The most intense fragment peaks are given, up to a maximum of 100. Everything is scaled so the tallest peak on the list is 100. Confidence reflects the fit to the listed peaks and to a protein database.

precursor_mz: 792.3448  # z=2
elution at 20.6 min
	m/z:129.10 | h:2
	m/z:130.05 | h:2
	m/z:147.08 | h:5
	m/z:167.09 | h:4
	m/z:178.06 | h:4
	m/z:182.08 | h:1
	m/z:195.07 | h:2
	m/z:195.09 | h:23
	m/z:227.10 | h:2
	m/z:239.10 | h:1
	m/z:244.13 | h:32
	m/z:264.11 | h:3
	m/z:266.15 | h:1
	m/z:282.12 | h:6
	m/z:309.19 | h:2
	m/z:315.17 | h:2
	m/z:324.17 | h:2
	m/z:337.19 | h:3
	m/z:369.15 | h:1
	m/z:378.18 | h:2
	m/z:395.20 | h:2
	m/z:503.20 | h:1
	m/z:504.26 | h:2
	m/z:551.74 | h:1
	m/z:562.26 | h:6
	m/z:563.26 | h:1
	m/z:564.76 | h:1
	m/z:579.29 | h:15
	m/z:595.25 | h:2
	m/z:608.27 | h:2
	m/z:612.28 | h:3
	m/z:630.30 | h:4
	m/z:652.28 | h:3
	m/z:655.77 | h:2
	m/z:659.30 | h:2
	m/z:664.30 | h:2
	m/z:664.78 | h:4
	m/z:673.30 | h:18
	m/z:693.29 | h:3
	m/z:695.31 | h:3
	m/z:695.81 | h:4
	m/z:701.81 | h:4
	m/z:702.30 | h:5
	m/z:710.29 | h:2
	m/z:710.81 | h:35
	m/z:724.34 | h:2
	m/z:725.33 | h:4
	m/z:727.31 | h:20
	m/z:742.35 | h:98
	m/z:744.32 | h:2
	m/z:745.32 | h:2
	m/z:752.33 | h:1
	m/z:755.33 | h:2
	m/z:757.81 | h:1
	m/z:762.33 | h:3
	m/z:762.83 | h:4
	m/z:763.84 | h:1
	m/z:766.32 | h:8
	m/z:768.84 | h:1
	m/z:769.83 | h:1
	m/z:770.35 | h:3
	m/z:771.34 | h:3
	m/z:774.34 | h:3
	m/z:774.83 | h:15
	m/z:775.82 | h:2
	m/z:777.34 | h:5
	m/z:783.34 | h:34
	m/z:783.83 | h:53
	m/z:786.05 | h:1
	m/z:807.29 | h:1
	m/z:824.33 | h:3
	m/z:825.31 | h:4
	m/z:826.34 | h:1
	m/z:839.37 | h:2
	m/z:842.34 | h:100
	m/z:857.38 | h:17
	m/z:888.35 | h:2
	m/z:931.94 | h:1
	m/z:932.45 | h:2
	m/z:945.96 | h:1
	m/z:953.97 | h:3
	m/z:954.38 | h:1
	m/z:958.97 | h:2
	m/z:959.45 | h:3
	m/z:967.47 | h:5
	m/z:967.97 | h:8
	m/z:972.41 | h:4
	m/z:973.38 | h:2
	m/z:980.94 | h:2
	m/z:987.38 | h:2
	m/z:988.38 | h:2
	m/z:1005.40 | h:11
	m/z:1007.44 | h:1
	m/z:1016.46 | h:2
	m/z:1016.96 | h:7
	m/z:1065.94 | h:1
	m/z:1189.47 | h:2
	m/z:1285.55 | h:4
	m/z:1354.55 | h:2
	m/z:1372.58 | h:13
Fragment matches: 182.08 (y(1) +Y); 239.10 (y(2) +G); 395.20 (y(3) +R); 579.29 (y(5) +PS); 742.35 (y(6) +Y); 857.38 (y(7) +D); 972.41 (y(8) +D); 564.76 (y(9)²⁺ +R); 608.27 (y(10)²⁺ +S); 695.31 (y(12)²⁺ +SS); 763.84 (y(13)²⁺ +H); 195.09 (b(2) +GH); 282.12 (b(3) +S); 369.15 (b(4) +S); 612.28 (b(6) +SR); 727.31 (b(7) +D); 842.34 (b(8) +D); 1005.40 (b(9) +Y); 503.20 (b(9)²⁺); 551.74 (b(10)²⁺ +P); 1189.47 (b(11) +S); 595.25 (b(11)²⁺); 673.30 (b(12)²⁺ +R); 701.81 (b(13)²⁺ +G); 378.18 (y(3)-NH3); 562.26 (y(5)-NH3); 724.34 (y(6)-H2O); 725.33 (y(6)-NH3); 839.37 (y(7)-H2O); 1285.55 (y(11)-NH3); 1372.58 (y(12)-NH3); 755.33 (y(13)-NH3²⁺); 264.11 (b(3)-H2O); 710.29 (b(7)-NH3); 824.33 (b(8)-H2O); 825.31 (b(8)-NH3); 987.38 (b(9)-H2O); 988.38 (b(9)-NH3); 664.30 (b(12)-H2O²⁺); 664.78 (b(12)-NH3²⁺); 693.29 (b(13)-NH3²⁺); 167.09 (a(2)); 783.34 (p-H2O²⁺); 783.83 (p-NH3²⁺); 504.26 (internal YPSR); 695.81 (y(12)²⁺ M+1)
Likeliest peptide: GHSSSRDDYPSRGY
Confidence: 0.99
Modifications: none; Calculated mass: 1582.6760 Da; Bond coverage: 13 of 13; Neutral mass: 1582.675 Da

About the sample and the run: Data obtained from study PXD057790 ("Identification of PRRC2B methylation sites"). The biological source of the sample is Homo sapiens. Experimental condition: strain: HEK 293T; extract: chymotrypsin digest. Digestion of the proteins employed chymotrypsin. Instrument used: Q Exactive. Fragmentation used: HCD.